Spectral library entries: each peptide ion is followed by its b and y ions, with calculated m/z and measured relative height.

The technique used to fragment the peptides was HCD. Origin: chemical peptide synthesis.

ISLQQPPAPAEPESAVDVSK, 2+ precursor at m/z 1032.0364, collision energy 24
mz 147.113 y 2 ion y1 / mz 201.123 y 4 ion b2 / mz 234.145 y 5 ion y2 / mz 314.207 y 1 ion b3 / mz 333.213 y 3 ion y3 / mz 442.266 y 17 ion b4 / mz 448.240 y 7 ion y4 / mz 547.309 y 1 ion y5
mz 570.325 y 48 ion b5 / mz 614.806 y 4 ion y12++ / mz 667.377 y 6 ion b6 / mz 698.851 y 2 ion y14++ / mz 705.378 y 3 ion y7 / mz 747.378 y 98 ion y15++ / mz 811.407 y 5 ion y16++ / mz 835.467 y 13 ion b8
mz 875.436 y 2 ion y17++ / mz 931.473 y 18 ion y9 / mz 975.494 y 2 ion y19++ / mz 1003.557 y 2 ion b10 / mz 1060.516 y 5 ion y10 / mz 1132.600 y 3 ion b11 / mz 1228.606 y 33 ion y12 / mz 1299.643 y 4 ion y13
mz 1396.695 y 18 ion y14 / mz 1493.748 y 100 ion y15

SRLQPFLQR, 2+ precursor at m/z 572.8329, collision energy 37
mz 175.119 y 60 ion y1 / mz 243.145 y 6 ion b4++ / mz 244.140 y 13 ion b2 / mz 291.672 y 12 ion b5++ / mz 303.178 y 7 ion y2 / mz 330.695 y 4 ion y5++ / mz 357.224 y 11 ion b3 / mz 365.206 y 3 ion b6++
mz 416.262 y 7 ion y3 / mz 421.748 y 3 ion b7++ / mz 485.283 y 45 ion b4 / mz 529.317 y 3 ion y8++ / mz 563.330 y 6 ion y4 / mz 582.336 y 2 ion b5 / mz 660.383 y 100 ion y5 / mz 729.404 y 31 ion b6
mz 788.441 y 24 ion y6 / mz 842.488 y 23 ion b7 / mz 901.525 y 44 ion y7 / mz 970.547 y 17 ion b8

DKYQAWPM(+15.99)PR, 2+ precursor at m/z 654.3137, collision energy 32
mz 175.119 y 4 ion y1 / mz 244.129 y 54 ion b2 / mz 272.172 y 18 ion y2 / mz 407.193 y 43 ion b3 / mz 419.207 y 5 ion y3 / mz 451.221 y 1 ion y7++ / mz 516.260 y 100 ion y4 / mz 532.753 y 1 ion y8++
mz 535.251 y 9 ion b4 / mz 596.800 y 11 ion y9++ / mz 606.288 y 11 ion b5 / mz 702.339 y 55 ion y5 / mz 773.376 y 67 ion y6 / mz 792.367 y 9 ion b6 / mz 889.420 y 1 ion b7 / mz 901.435 y 47 ion y7
mz 1036.456 y 1 ion b8 / mz 1064.498 y 38 ion y8

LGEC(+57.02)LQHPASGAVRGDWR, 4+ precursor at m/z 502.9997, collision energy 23
mz 171.113 y 8 ion b2 / mz 300.155 y 3 ion b3 / mz 361.198 y 18 ion y2 / mz 391.204 y 9 ion y11+++ / mz 419.697 y 3 ion b7++ / mz 436.890 y 5 ion y12+++ / mz 460.186 y 1 ion b4 / mz 479.576 y 3 ion y13+++
mz 502.257 y 3 ion y9++ / mz 503.742 y 20 ion b9++ / mz 517.271 y 8 ion y14+++ / mz 537.776 y 1 ion y10++ / mz 550.267 y 9 ion b16+++ / mz 570.615 y 23 ion y15+++ / mz 573.270 y 1 ion b5 / mz 586.302 y 17 ion y11++
mz 613.629 y 29 ion y16+++ / mz 632.636 y 100 ion y17+++ / mz 654.831 y 8 ion y12++ / mz 701.329 y 1 ion b6 / mz 718.861 y 3 ion y13++ / mz 775.403 y 1 ion y14++ / mz 838.388 y 3 ion b7

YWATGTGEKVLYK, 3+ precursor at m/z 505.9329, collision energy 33
mz 147.113 y 100 ion y1 / mz 310.176 y 33 ion y2 / mz 350.150 y 37 ion b2 / mz 469.271 y 38 ion y8++ / mz 497.782 y 53 ion y9++ / mz 548.306 y 44 ion y10++ / mz 583.824 y 80 ion y11++ / mz 676.864 y 19 ion y12++
mz 836.488 y 16 ion y7 / mz 994.557 y 43 ion y9

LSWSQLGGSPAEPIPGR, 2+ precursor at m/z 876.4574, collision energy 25
mz 175.119 y 3 ion y1 / mz 201.123 y 2 ion b2 / mz 232.140 y 3 ion y2 / mz 329.193 y 100 ion y3 / mz 387.203 y 3 ion b3 / mz 418.735 y 1 ion y8++ / mz 442.277 y 3 ion y4 / mz 474.235 y 5 ion b4
mz 539.330 y 60 ion y5 / mz 575.814 y 1 ion y12++ / mz 602.293 y 15 ion b5 / mz 639.844 y 3 ion y13++ / mz 668.373 y 10 ion y6 / mz 683.360 y 4 ion y14++ / mz 715.377 y 17 ion b6 / mz 739.410 y 2 ion y7
mz 772.399 y 5 ion b7 / mz 776.399 y 10 ion y15++ / mz 819.915 y 1 ion y16++ / mz 829.420 y 3 ion b8 / mz 836.462 y 64 ion y8 / mz 916.452 y 14 ion b9 / mz 923.495 y 13 ion y9 / mz 980.516 y 24 ion y10
mz 1037.537 y 90 ion y11 / mz 1084.542 y 3 ion b11 / mz 1150.621 y 32 ion y12 / mz 1213.585 y 10 ion b12 / mz 1278.680 y 8 ion y13 / mz 1310.638 y 1 ion b13 / mz 1365.712 y 10 ion y14 / mz 1423.722 y 12 ion b14
mz 1520.774 y 1 ion b15 / mz 1551.791 y 1 ion y15 / mz 1577.796 y 1 ion b16

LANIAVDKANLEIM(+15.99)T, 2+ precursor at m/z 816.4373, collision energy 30
mz 120.066 y 1 ion y1 / mz 185.128 y 23 ion b2 / mz 267.101 y 78 ion y2 / mz 299.171 y 100 ion b3 / mz 380.185 y 25 ion y3 / mz 412.255 y 21 ion b4 / mz 483.293 y 18 ion b5 / mz 505.785 y 3 ion b10++
mz 509.228 y 1 ion y4 / mz 562.327 y 4 ion b11++ / mz 582.361 y 10 ion b6 / mz 622.312 y 2 ion y5 / mz 626.848 y 7 ion b12++ / mz 683.390 y 1 ion b13++ / mz 697.388 y 5 ion b7 / mz 736.355 y 1 ion y6
mz 807.392 y 2 ion y7 / mz 825.483 y 4 ion b8 / mz 896.520 y 8 ion b9 / mz 935.487 y 4 ion y8 / mz 1010.563 y 10 ion b10 / mz 1050.514 y 10 ion y9 / mz 1123.647 y 9 ion b11 / mz 1149.582 y 12 ion y10
mz 1220.619 y 18 ion y11 / mz 1252.690 y 17 ion b12 / mz 1333.703 y 2 ion y12 / mz 1365.774 y 7 ion b13

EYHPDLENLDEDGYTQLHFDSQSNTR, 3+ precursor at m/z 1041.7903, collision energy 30
mz 175.119 y 4 ion y1 / mz 430.172 y 100 ion b3 / mz 477.242 y 3 ion y4 / mz 546.247 y 28 ion y9++ / mz 602.789 y 4 ion y10++ / mz 605.300 y 4 ion y5 / mz 666.818 y 4 ion y11++ / mz 692.332 y 40 ion y6
mz 717.342 y 4 ion y12++ / mz 755.336 y 4 ion b6 / mz 807.359 y 27 ion y7 / mz 827.384 y 21 ion y14++ / mz 884.378 y 10 ion b7 / mz 954.428 y 53 ion y8 / mz 998.421 y 4 ion b8 / mz 1006.933 y 9 ion y17++
mz 1063.475 y 5 ion y18++ / mz 1091.486 y 76 ion y9 / mz 1120.496 y 14 ion y19++ / mz 1185.017 y 4 ion y20++ / mz 1204.571 y 17 ion y10 / mz 1241.559 y 3 ion y21++ / mz 1299.073 y 4 ion y22++ / mz 1332.629 y 5 ion y11
mz 1347.599 y 45 ion y23++ / mz 1433.677 y 9 ion y12 / mz 1527.623 y 4 ion b13 / mz 1653.762 y 4 ion y14

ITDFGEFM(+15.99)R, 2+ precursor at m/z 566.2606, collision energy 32
mz 175.119 y 11 ion y1 / mz 215.139 y 48 ion b2 / mz 322.154 y 4 ion y2 / mz 330.166 y 24 ion b3 / mz 401.681 y 10 ion y6++ / mz 469.223 y 17 ion y3 / mz 509.719 y 3 ion y8++ / mz 534.256 y 7 ion b5
mz 598.265 y 12 ion y4 / mz 655.287 y 71 ion y5 / mz 802.355 y 62 ion y6 / mz 917.382 y 100 ion y7 / mz 1018.430 y 58 ion y8

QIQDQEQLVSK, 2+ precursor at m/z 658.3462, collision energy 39
mz 147.113 y 35 ion y1 / mz 234.145 y 100 ion y2 / mz 242.150 y 27 ion b2 / mz 333.213 y 39 ion y3 / mz 352.203 y 14 ion y6++ / mz 370.208 y 5 ion b3 / mz 446.297 y 27 ion y4 / mz 485.235 y 5 ion b4
mz 574.356 y 12 ion y5 / mz 703.398 y 16 ion y6 / mz 742.337 y 11 ion b6 / mz 831.457 y 10 ion y7 / mz 946.484 y 13 ion y8 / mz 1074.543 y 8 ion y9

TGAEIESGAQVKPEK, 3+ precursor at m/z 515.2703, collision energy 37
mz 147.113 y 18 ion y1 / mz 159.076 y 100 ion b2 / mz 230.114 y 41 ion b3 / mz 276.155 y 8 ion y2 / mz 359.156 y 23 ion b4 / mz 364.719 y 2 ion y6++ / mz 373.208 y 88 ion y3 / mz 400.237 y 6 ion y7++
mz 428.748 y 11 ion y8++ / mz 472.264 y 28 ion y9++ / mz 501.303 y 39 ion y4 / mz 536.785 y 14 ion y10++ / mz 593.327 y 9 ion y11++ / mz 600.372 y 19 ion y5 / mz 601.283 y 1 ion b6 / mz 657.849 y 3 ion y12++
mz 693.367 y 3 ion y13++ / mz 721.878 y 2 ion y14++ / mz 728.430 y 13 ion y6 / mz 745.336 y 1 ion b8 / mz 799.467 y 8 ion y7 / mz 856.489 y 18 ion y8 / mz 943.521 y 38 ion y9 / mz 1072.563 y 21 ion y10
mz 1185.647 y 3 ion y11

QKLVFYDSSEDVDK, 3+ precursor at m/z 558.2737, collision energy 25
mz 147.113 y 10 ion y1 / mz 257.161 y 3 ion b2 / mz 262.140 y 19 ion y2 / mz 308.694 y 4 ion b5++ / mz 346.659 y 9 ion y6++ / mz 361.208 y 12 ion y3 / mz 370.245 y 6 ion b3 / mz 390.175 y 17 ion y7++
mz 390.226 y 7 ion b6++ / mz 447.688 y 6 ion y8++ / mz 447.740 y 20 ion b7++ / mz 469.313 y 13 ion b4 / mz 476.235 y 26 ion y4 / mz 491.256 y 5 ion b8++ / mz 529.220 y 12 ion y9++ / mz 534.772 y 1 ion b9++
mz 602.754 y 7 ion y10++ / mz 605.278 y 46 ion y5 / mz 616.382 y 26 ion b5 / mz 656.806 y 3 ion b11++ / mz 692.310 y 70 ion y6 / mz 763.854 y 2 ion b13++ / mz 772.878 y 3 ion y13++ / mz 779.342 y 100 ion y7
mz 779.445 y 6 ion b6 / mz 894.369 y 99 ion y8 / mz 894.472 y 8 ion b7 / mz 981.504 y 2 ion b8 / mz 1057.432 y 21 ion y9 / mz 1204.500 y 4 ion y10

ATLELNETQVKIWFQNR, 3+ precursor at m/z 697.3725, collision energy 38
mz 173.092 y 33 ion b2 / mz 175.119 y 51 ion y1 / mz 286.176 y 5 ion b3 / mz 289.162 y 5 ion y2 / mz 415.219 y 11 ion b4 / mz 417.220 y 18 ion y3 / mz 496.277 y 5 ion y7++ / mz 564.289 y 46 ion y4
mz 660.365 y 11 ion y10++ / mz 750.368 y 100 ion y5 / mz 781.907 y 17 ion y12++ / mz 838.449 y 14 ion y13++ / mz 863.452 y 71 ion y6 / mz 902.971 y 8 ion y14++ / mz 991.547 y 69 ion y7 / mz 1090.616 y 34 ion y8
mz 1218.674 y 22 ion y9 / mz 1319.722 y 19 ion y10

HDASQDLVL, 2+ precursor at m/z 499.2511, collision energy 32
mz 132.102 y 11 ion y1 / mz 231.170 y 10 ion y2 / mz 253.093 y 8 ion b2 / mz 270.114 y 3 ion b5++ / mz 324.130 y 5 ion b3 / mz 327.628 y 8 ion b6++ / mz 411.162 y 7 ion b4 / mz 539.221 y 8 ion b5
mz 654.248 y 100 ion b6 / mz 767.332 y 49 ion b7 / mz 866.400 y 6 ion b8